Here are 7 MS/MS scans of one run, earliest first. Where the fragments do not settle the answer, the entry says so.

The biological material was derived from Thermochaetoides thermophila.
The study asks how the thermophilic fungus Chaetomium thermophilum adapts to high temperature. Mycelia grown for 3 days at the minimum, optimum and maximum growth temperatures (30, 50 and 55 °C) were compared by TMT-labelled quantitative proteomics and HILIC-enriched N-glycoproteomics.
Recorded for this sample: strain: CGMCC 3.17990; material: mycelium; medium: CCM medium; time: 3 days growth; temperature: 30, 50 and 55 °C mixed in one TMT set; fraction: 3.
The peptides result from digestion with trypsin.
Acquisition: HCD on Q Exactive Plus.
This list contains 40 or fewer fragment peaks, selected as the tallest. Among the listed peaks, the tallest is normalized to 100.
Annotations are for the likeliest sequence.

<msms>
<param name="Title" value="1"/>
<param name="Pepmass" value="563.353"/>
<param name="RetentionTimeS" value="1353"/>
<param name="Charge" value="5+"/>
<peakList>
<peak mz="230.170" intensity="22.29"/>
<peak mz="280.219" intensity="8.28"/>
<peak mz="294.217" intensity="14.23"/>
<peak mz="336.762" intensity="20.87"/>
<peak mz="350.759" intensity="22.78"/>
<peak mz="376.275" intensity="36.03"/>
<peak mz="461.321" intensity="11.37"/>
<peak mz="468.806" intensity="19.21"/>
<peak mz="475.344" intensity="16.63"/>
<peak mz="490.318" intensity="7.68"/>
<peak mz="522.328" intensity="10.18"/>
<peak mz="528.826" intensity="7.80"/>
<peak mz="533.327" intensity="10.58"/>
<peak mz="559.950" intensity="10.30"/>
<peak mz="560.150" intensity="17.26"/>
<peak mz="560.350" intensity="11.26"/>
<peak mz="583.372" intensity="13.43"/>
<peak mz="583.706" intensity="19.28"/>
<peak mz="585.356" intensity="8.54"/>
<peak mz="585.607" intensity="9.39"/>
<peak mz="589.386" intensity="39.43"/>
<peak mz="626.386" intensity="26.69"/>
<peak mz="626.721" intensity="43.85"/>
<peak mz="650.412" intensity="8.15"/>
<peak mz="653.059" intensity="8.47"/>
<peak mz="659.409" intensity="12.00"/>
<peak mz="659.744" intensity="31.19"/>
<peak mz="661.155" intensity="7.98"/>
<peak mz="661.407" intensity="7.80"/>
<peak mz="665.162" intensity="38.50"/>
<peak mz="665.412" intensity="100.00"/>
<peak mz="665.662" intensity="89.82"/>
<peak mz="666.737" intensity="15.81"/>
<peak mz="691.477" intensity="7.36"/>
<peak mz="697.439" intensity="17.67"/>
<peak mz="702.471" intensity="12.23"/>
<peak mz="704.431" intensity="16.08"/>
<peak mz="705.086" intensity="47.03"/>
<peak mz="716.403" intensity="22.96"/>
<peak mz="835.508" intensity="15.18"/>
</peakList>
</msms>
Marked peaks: nothing assigned
Putative peptide: not identified

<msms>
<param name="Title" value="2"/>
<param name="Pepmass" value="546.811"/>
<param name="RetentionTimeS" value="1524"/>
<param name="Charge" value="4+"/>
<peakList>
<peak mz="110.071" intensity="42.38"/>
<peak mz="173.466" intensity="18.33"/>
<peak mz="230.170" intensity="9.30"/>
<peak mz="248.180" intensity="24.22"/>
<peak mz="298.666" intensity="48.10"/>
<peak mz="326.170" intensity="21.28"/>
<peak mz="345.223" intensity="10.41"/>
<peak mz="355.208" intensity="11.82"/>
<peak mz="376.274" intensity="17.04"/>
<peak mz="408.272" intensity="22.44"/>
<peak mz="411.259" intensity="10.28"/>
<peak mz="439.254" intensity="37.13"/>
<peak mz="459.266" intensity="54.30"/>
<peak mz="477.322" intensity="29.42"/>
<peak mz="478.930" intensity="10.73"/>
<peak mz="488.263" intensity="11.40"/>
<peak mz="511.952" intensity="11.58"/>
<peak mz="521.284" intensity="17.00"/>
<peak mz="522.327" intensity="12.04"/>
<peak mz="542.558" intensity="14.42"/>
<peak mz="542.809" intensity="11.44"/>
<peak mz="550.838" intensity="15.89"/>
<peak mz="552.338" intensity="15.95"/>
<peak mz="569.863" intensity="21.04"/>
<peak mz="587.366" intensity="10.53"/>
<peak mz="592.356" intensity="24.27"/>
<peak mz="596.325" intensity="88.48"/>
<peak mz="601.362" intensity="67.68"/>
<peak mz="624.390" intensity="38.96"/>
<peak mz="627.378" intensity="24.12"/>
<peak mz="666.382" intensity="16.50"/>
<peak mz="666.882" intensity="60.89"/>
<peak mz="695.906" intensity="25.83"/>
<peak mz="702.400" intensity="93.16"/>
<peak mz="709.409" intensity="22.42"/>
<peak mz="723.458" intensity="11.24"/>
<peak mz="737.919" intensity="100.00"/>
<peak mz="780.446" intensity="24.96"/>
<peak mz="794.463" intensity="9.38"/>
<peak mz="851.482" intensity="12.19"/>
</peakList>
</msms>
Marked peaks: H immonium (110.071); cleaved tag (230.170); y5^2 (298.666); y3 (345.223); y6^2 (355.208); b3^2 (408.272); y4 (459.266); b5^2 (522.327); b6^2 (550.838); b7-H2O^2 (592.356); y5 (596.325); b7^2 (601.362); b8^2 (666.882); b9^2 (702.400); y6 (709.409); b10^2 (737.919); y7 (780.446); b11^2 (794.463); y8 (851.482)
Putative peptide: [TMT6plex]-IK[TMT6plex]DVEGTMAAIHNLGR as its M+1 isotope (confidence 0.90)

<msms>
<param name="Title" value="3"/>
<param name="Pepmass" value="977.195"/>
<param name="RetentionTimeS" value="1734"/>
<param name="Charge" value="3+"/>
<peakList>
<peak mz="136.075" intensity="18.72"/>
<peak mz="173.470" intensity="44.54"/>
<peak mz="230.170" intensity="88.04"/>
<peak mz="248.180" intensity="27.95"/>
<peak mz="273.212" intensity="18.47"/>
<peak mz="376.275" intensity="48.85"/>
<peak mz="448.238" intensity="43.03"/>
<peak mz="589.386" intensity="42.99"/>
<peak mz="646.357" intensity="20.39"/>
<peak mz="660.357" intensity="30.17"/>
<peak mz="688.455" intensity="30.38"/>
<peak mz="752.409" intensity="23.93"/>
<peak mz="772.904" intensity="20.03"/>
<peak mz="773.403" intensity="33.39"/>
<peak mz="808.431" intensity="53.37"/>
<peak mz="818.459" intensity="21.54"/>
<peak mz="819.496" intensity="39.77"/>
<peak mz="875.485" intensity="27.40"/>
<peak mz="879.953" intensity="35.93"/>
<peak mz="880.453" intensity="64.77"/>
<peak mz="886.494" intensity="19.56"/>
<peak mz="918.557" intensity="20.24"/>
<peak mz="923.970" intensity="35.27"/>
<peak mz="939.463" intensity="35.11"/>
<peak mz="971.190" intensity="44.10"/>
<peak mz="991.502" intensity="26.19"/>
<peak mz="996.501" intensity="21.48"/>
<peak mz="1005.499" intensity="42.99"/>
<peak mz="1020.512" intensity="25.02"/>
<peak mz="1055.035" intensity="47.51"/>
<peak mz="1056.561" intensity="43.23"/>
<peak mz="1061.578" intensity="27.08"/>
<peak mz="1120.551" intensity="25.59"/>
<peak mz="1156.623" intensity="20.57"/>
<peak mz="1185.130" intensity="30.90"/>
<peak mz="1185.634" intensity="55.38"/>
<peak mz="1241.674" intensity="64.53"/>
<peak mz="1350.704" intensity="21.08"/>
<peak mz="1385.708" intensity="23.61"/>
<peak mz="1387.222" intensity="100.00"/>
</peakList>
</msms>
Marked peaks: Y immonium (136.075); cleaved tag (230.170); b1 (448.238); y8 (808.431); b5 (818.459); b6 (875.485); y17^2 (886.494); parent-H2O^3 (971.190); y10 (1020.512); y21^2 (1056.561); b18^2 (1061.578); y23^2 (1156.623); y24^2 (1185.130); y24^2 13C (1185.634); y25^2 (1241.674)
Putative peptide: [TMT6plex]-W[Dioxidation]LGSLGPGEVAIVNVRPDGYVGSIGR (confidence 0.40)

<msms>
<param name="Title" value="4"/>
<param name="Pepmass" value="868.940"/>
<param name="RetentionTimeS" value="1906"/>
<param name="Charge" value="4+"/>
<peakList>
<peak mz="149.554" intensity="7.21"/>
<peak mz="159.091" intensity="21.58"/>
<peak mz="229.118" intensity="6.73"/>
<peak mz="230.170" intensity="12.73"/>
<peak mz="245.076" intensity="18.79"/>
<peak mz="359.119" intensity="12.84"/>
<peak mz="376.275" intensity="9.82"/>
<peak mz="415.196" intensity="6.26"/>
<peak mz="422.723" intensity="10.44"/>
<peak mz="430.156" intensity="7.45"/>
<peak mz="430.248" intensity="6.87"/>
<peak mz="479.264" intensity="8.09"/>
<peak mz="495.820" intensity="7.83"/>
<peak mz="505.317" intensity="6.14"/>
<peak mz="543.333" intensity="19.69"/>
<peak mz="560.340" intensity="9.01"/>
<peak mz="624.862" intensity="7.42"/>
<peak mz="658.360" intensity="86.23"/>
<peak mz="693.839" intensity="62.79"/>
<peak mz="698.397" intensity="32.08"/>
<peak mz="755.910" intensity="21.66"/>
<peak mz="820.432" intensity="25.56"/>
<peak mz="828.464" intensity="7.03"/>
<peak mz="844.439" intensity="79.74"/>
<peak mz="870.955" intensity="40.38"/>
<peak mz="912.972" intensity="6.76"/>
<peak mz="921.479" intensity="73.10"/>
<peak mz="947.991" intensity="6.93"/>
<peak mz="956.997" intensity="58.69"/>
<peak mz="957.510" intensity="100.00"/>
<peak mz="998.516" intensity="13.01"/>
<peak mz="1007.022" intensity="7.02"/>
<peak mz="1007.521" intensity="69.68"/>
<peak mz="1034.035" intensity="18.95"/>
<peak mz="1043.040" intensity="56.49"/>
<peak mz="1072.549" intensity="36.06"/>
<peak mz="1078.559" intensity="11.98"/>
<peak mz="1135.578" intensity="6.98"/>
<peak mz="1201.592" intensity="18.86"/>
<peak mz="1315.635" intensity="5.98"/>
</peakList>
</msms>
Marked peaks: W immonium (159.091); internal LD (229.118); cleaved tag (230.170); internal DE (245.076); internal DEN (359.119); y1 (376.275); internal LDW (415.196); internal DENA (430.156); b2 (430.248); y4^2 (495.820); y2 (505.317); b3 (543.333); y5^2 (560.340); y6^2 (624.862); b4 (658.360); y7^2 (698.397); y8^2 (755.910); y9^2 (820.432); b5 (844.439); y10^2 (870.955); y11-NH3^2 (912.972); y11^2 (921.479); y12-H2O^2 (947.991); y12^2 (956.997); y13-H2O^2 (998.516); y13^2 (1007.521); y14-H2O^2 (1034.035); y14^2 (1043.040); b7 (1072.549); y15^2 (1078.559); y16^2 (1135.578); b8 (1201.592); b9 (1315.635)
Putative peptide: [TMT6plex]-EALDWLDENAATATTEDFEEQK[TMT6plex]EK[TMT6plex] as its M+2 isotope (confidence 0.99)

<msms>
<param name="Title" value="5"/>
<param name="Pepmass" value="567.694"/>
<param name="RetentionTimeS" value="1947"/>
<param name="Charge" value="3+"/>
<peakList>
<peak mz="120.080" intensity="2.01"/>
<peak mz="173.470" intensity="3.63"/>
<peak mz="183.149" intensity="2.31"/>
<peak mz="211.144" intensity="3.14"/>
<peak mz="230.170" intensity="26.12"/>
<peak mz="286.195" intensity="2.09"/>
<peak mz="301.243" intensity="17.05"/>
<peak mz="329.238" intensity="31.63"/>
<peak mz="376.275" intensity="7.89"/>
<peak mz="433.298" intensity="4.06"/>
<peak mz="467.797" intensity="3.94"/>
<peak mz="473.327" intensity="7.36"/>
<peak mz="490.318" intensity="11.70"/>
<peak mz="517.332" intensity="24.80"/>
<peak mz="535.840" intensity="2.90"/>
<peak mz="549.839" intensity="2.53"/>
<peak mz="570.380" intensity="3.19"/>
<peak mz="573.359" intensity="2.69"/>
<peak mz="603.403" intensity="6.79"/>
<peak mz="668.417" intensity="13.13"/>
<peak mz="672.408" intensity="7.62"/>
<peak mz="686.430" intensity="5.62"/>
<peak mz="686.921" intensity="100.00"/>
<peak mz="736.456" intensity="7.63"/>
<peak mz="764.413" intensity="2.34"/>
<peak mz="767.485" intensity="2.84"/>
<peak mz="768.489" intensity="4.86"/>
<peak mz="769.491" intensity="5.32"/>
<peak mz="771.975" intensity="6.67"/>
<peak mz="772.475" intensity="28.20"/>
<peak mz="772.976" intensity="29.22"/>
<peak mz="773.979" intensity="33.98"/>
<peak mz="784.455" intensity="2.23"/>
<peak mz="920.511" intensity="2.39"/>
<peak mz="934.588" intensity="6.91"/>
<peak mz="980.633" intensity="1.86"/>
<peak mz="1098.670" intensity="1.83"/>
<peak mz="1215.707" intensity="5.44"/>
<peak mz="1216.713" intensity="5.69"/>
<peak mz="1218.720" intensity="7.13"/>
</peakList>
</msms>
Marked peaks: nothing assigned
Putative peptide: not identified

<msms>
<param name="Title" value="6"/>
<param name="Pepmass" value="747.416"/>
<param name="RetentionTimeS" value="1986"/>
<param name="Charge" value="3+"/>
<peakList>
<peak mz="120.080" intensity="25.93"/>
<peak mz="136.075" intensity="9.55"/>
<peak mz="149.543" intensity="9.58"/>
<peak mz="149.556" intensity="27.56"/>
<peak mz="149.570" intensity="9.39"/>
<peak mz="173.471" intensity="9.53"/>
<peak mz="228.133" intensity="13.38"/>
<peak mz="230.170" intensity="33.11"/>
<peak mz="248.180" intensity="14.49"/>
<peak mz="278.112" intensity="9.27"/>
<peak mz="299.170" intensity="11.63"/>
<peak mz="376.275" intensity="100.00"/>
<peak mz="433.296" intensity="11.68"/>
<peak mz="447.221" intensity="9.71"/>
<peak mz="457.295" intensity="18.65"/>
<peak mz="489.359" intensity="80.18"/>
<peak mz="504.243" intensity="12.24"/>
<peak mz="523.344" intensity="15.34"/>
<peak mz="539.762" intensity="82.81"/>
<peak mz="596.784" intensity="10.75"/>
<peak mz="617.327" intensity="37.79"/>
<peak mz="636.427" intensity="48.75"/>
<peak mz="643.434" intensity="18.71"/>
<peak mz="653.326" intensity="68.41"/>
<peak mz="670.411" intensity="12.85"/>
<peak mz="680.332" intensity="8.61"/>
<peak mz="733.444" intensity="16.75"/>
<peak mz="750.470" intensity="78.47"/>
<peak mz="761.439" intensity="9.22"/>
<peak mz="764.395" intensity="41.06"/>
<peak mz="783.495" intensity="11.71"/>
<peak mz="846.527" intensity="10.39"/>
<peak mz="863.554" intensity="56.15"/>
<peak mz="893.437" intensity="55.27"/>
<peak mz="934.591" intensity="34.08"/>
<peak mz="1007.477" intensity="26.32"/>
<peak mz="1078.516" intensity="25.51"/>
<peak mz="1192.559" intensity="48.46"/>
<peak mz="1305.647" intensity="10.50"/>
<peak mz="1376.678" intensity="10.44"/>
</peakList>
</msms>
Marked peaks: F immonium (120.080); internal NL (228.133); cleaved tag (230.170); internal ANL (299.170); y1 (376.275); b2 (457.295); y2 (489.359); b3 (617.327); y3 (636.427); y4-NH3 (733.444); y4 (750.470); b4 (764.395); y5-NH3 (846.527); y5 (863.554); b5 (893.437); y6 (934.591); b6 (1007.477); b7 (1078.516); b8 (1192.559); b9 (1305.647); b10 (1376.678)
Putative peptide: [TMT6plex]-VQC[Carbamidomethyl]FENANLALNFIK[TMT6plex] as its M+1 isotope (confidence 0.99)

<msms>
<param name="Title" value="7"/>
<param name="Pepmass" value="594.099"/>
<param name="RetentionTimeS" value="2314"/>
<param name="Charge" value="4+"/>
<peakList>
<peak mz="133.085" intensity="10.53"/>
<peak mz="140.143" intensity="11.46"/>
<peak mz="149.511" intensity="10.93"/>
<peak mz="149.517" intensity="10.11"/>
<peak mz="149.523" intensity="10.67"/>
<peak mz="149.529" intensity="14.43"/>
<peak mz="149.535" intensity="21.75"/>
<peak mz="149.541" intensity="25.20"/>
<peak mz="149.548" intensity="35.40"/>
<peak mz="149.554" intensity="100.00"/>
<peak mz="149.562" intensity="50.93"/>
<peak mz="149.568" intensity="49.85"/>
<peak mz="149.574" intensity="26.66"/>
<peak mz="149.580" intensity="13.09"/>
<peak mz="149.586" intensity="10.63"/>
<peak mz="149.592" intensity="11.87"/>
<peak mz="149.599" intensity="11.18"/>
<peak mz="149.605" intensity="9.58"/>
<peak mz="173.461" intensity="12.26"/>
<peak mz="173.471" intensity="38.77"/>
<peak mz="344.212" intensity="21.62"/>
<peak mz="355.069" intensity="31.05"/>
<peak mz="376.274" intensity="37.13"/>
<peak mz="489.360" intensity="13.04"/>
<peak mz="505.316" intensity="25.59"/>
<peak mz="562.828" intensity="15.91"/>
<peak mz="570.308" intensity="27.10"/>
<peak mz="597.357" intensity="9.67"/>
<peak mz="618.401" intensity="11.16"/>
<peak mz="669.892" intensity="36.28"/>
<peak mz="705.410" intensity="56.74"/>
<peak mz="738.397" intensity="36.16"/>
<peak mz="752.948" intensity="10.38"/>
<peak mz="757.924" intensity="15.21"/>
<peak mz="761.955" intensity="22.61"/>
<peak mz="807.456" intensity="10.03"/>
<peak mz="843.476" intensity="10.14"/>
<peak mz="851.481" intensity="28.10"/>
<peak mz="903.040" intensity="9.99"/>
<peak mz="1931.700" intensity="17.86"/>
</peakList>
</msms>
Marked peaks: nothing assigned
Putative peptide: none found